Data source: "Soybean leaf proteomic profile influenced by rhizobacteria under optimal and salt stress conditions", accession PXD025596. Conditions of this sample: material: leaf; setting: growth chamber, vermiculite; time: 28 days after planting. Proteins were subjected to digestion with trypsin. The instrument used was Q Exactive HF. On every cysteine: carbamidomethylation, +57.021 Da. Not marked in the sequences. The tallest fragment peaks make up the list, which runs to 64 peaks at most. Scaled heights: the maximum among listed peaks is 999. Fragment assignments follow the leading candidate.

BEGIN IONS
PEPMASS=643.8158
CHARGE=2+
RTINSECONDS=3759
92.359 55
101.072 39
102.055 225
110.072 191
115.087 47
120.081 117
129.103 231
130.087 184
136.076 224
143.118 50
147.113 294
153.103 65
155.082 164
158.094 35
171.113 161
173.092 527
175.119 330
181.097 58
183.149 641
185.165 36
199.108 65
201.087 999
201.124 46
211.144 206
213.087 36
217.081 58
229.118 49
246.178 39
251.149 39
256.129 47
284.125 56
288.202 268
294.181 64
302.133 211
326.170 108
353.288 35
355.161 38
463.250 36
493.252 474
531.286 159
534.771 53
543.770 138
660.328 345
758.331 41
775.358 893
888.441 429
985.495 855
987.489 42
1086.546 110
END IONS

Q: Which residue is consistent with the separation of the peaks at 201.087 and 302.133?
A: Here the gap is 101.046, a match for threonine (T) with its residue mass of 101.048.

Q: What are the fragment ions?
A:
m/z 175.119: y1
m/z 288.202: y2
m/z 531.286: y4
m/z 660.328: y5
m/z 775.358: y6
m/z 888.441: y7
m/z 985.495: y8
m/z 493.252: y8++
m/z 1086.546: y9
m/z 543.770: y9++
m/z 201.087: b2
m/z 302.133: b3
m/z 158.094: y1-NH3
m/z 758.331: y6-NH3
m/z 534.771: y9-H2O++
m/z 284.125: b3-H2O
m/z 173.092: a2
m/z 171.113: internal-TP-CO
m/z 181.097: internal-TP-H2O
m/z 183.149: internal-PI-CO
m/z 199.108: internal-TP
m/z 201.124: internal-ID-CO
m/z 211.144: internal-PI
m/z 229.118: internal-ID
m/z 326.170: internal-PID
m/z 102.055: imm E

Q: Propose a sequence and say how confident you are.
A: AETPIDENEIR
Estimated confidence: 99%
Lower-ranked matches: none found

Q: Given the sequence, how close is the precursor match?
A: The deviation from the calculated m/z of 643.8148 is +1.6 ppm.

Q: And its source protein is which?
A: DNA/RNA-binding protein Alba-like domain-containing protein (LOC100818986, C6TE19), residues 12 to 22 (shared; other genes: 1).

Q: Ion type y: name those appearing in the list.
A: y1, y2, y4, y5, y6, y7, y8 and y9.